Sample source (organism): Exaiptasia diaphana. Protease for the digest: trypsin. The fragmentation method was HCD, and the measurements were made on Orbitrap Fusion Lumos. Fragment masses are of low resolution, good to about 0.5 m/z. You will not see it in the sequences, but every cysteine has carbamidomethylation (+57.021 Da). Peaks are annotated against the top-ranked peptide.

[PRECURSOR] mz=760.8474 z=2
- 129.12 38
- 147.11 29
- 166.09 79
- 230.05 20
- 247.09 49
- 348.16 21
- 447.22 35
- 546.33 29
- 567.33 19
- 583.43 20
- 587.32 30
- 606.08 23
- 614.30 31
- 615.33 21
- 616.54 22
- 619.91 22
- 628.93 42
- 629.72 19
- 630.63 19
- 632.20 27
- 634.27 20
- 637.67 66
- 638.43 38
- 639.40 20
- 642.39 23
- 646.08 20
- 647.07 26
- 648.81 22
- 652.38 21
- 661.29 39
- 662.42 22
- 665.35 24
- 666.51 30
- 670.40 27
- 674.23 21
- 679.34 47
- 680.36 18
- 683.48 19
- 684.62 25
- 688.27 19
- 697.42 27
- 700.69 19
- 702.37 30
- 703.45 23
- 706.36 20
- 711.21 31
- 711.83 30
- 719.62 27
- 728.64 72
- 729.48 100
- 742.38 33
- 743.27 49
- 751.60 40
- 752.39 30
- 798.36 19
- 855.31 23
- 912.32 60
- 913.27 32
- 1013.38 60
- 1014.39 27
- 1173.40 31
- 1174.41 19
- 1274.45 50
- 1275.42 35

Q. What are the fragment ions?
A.
y12²⁺ 637.67
y9 912.32
y10 1013.38
y12 1274.45
b2 247.09
p-H2O²⁺ 751.60
y6 661.29
y1-H2O 129.12
y4 447.22
y9 isotope 913.27
y13²⁺ 711.21
y11 1173.40
y11²⁺ 587.32
y13-H2O²⁺ 702.37
y5 546.33
y1 147.11
y10 isotope 1014.39
y8 855.31
y6 isotope 662.42
b3 348.16
y7 798.36
y11 isotope 1174.41

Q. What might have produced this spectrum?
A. VM[Oxidation]TCTGGHDVSNVK (confident)

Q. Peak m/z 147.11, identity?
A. m/z 147.11 is due to y1, that is, the last residue (K), charge 1+.